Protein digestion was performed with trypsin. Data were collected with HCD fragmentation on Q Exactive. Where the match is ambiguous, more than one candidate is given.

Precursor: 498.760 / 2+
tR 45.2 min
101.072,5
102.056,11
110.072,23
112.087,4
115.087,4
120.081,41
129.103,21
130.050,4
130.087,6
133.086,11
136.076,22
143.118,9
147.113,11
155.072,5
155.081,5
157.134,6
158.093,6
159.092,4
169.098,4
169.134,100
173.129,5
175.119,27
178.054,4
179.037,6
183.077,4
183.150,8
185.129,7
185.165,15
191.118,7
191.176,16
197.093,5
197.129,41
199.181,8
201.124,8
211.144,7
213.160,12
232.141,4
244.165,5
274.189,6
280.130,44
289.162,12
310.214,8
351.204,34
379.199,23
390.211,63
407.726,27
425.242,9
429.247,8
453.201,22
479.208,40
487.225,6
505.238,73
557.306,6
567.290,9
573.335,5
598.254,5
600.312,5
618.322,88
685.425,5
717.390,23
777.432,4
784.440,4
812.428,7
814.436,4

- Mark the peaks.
  169.134 [internal PV-CO], 618.322 [y6], 505.238 [y5], 390.211 [y4], 280.130 [b3], 197.129 [internal PV], 351.204 [a4], 407.726 [y8 2+], 175.119 [y1], 379.199 [b4], 717.390 [y7], 185.165 [internal VL-CO], 213.160 [internal VL], 289.162 [y3], 425.242 [internal PVLD], 310.214 [internal PVL], 158.093 [y1-NH3], 487.225 [y5-H2O], 600.312 [y6-H2O], 155.081 [a2], 101.072 [imm. Q], 814.436 [y8], 183.077 [b2], 112.087 [imm. R-NH3], 169.098 [internal AP], 232.141 [y2]

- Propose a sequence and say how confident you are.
  - [Gln->pyro-Glu]-QAPVLDTGGR - confident, 99%

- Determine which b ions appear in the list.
  b2, b3 and b4.

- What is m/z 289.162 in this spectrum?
  What appears at m/z 289.162 is y3, namely the last 3 residues (GGR), charge 1+.